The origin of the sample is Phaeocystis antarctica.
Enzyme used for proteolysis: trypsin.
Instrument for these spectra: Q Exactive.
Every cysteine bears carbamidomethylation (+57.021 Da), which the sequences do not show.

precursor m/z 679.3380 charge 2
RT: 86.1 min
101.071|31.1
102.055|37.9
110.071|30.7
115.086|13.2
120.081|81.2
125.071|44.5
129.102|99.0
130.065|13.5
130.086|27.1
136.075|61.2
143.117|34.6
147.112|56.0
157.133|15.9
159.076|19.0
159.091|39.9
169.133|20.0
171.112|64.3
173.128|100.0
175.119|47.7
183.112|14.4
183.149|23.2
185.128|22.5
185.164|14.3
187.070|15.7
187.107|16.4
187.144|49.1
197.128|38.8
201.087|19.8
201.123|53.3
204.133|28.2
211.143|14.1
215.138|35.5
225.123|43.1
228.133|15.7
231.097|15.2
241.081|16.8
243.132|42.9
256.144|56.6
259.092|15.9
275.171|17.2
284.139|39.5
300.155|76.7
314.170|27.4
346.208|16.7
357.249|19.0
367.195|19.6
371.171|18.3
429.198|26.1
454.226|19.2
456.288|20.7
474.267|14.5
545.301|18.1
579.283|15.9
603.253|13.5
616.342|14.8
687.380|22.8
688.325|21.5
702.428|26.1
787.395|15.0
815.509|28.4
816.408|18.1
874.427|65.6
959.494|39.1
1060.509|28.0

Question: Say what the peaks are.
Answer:
147.112,y1
204.133,y2
367.195,y3
454.226,y4
688.325,y6
787.395,y7
874.427,y8
1060.509,y9
579.283,y10 2+
201.123,b2
129.102,y1-H2O
130.086,y1-NH3
187.107,y2-NH3
183.112,b2-H2O
173.128,a2
371.171,int PWS
120.081,F immonium
136.075,Y immonium
159.091,W immonium

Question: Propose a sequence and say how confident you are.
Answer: SLPWSVSFSYGK (prob. 90%)

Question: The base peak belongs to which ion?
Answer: m/z 173.128, ion a2, the first 2 residues (SL), charge 1+, minus CO.